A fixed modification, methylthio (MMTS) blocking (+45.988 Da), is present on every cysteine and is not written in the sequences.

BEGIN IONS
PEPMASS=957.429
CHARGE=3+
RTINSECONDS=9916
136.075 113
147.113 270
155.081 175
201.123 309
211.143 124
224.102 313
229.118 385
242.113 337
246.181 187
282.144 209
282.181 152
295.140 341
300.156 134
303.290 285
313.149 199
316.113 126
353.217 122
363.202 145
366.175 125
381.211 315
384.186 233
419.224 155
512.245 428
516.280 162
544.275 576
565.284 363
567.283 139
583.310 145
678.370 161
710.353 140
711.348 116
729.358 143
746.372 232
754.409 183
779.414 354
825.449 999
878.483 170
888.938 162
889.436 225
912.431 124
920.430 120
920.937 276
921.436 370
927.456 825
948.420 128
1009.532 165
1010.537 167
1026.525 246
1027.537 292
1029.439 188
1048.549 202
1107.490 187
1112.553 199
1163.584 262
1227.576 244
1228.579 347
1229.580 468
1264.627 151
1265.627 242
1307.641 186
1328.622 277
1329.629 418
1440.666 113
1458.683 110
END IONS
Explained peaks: y1 (147.11), y5 (419.22), y9 (927.46), y10 (1026.53), y11 (1163.58), y13 (1307.64), y18 2+ (1029.44), y20 2+ (1107.49), b2 (229.12), b3 (300.16), b3-H2O (282.14), a2 (201.12), AED internal (316.11), immonium Y (136.08), y10 iso1 (1027.54)
Leading candidate: VEAEDLGVYYCFQGSHVPYTFGGGTK
P(correct): 90%
Elemental formula: C130H184N30O40S2 | Calculated monoisotopic mass: 2869.2728 Da | Bonds covered: 10 of 25 | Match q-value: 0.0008 | Observed mass: 2869.265 Da

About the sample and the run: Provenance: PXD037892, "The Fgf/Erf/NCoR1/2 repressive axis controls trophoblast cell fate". In terms of species, the sample is from Mus musculus. Protein cleavage by trypsin. Acquired with HCD fragmentation.